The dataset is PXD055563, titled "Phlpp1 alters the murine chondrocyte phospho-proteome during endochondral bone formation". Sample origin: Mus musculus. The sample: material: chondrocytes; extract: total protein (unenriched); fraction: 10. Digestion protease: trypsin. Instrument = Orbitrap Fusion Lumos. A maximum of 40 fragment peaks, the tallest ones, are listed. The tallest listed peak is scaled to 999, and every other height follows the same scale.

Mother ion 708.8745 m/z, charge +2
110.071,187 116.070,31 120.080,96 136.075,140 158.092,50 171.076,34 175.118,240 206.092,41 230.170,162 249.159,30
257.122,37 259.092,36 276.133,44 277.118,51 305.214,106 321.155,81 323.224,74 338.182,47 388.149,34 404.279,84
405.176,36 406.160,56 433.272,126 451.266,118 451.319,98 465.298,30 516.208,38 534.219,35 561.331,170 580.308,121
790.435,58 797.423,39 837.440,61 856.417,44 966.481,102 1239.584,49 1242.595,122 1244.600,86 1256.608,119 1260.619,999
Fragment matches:
y1	175.118
y2	338.182
y3	451.266
y4	580.308
y6	856.417
b1	433.272
b2	561.331
b4	837.440
b5	966.481
y1-NH3	158.092
y2-NH3	321.155
internal-FEE-H2O	388.149
internal-QFE	405.176
internal-FEE	406.160
internal-QFEE	534.219
immonium F	120.080
immonium Y	136.075
cleaved tag	305.214
Leading candidate: [TMTpro]-QQFEELYR (99%)
Formula: C58[13C]7H98N14[15N]2O19 | Mass error: -1.8 ppm | Explained intensity: 40% | Bonds covered: 6 of 7 | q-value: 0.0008 | Protein's organism: Mus musculus | Neutral mass: 1415.734 Da | Stretches of unproven order: F3-E4